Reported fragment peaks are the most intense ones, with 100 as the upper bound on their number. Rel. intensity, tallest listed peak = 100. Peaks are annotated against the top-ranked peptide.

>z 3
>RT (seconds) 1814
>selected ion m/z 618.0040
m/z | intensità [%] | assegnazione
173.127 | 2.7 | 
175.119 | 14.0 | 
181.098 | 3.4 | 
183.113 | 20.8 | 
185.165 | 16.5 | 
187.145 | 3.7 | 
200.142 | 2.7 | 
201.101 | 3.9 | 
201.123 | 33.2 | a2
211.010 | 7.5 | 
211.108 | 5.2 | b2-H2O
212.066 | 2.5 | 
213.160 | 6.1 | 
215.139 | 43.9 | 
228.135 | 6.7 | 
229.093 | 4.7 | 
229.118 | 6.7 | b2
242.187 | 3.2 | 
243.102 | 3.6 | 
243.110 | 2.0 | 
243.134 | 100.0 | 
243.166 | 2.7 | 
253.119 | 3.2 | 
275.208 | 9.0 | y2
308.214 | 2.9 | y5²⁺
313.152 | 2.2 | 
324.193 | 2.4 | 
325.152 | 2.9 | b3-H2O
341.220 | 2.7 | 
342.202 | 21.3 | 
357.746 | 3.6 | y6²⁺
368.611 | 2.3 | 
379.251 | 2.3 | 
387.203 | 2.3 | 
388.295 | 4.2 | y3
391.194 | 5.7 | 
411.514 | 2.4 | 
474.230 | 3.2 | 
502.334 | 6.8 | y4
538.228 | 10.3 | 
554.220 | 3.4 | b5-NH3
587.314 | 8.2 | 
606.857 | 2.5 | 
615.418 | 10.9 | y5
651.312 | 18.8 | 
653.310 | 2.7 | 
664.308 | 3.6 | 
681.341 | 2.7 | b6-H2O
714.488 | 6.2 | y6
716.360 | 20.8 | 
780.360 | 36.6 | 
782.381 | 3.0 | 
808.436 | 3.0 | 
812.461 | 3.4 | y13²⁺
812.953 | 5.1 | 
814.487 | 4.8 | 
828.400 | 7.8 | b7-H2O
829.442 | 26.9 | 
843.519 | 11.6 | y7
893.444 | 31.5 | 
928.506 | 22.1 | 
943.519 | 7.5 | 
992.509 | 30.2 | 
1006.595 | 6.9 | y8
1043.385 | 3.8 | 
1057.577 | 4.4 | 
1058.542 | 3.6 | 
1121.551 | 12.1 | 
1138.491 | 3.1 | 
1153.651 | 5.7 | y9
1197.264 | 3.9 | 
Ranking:
* EVNNNKFYEVLNLKK | 99%
Modifications: none | Molecular formula: C84H134N22O25 | Monoisotopic mass: 1850.9890 Da | Error: +0.6 ppm

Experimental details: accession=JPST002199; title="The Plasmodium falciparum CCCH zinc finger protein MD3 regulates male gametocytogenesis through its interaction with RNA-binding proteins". The study asks how the CCCH zinc finger protein MD3 controls male gametocyte development in Plasmodium falciparum. Proximity labelling (BioID) of MD3 in gametocytes, followed by mass spectrometry of the biotinylated proteins, was used to map its interaction network. Experimental condition: organism: Plasmodium falciparum. Enzyme used for proteolysis: trypsin. The peptide ions were fragmented by HCD.